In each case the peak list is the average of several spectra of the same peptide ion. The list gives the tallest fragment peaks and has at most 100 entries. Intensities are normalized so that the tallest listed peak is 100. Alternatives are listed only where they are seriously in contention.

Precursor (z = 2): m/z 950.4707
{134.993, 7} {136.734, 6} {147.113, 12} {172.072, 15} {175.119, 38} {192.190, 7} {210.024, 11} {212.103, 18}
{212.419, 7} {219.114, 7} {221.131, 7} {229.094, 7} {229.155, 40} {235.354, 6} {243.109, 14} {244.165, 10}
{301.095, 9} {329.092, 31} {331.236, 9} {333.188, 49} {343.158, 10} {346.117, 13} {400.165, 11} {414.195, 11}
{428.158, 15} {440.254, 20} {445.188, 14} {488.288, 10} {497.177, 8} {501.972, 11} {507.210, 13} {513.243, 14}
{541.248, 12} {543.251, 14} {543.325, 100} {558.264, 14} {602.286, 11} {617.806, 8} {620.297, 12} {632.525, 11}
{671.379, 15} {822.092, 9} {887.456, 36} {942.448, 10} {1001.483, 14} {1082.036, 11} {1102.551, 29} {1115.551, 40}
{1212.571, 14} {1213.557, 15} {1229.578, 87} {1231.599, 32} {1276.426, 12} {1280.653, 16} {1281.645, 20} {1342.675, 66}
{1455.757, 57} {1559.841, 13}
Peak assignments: y1 = 175.119; int(NN) = 229.094; b3-NH3 = 329.092; y3 = 333.188; b3 = 346.117; b4-NH3 = 428.158; b4 = 445.188; b5-NH3 = 541.248; y5 = 543.325; b5 = 558.264; y8 = 887.456; y9 = 1001.483; y10 = 1115.551; b11 = 1229.578; y12 = 1342.675; y13 = 1455.757
First choice: NAC[+57.0215]VLLNNNSEQPIGTR
P(correct): 99%
Modifications: carbamidomethylation on C3 | Monoisotopic mass: 1898.9269 Da | Matched intensity: 52% | Organism: Escherichia coli

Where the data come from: Organism of origin: Escherichia coli. Which fragmentation method? HCD.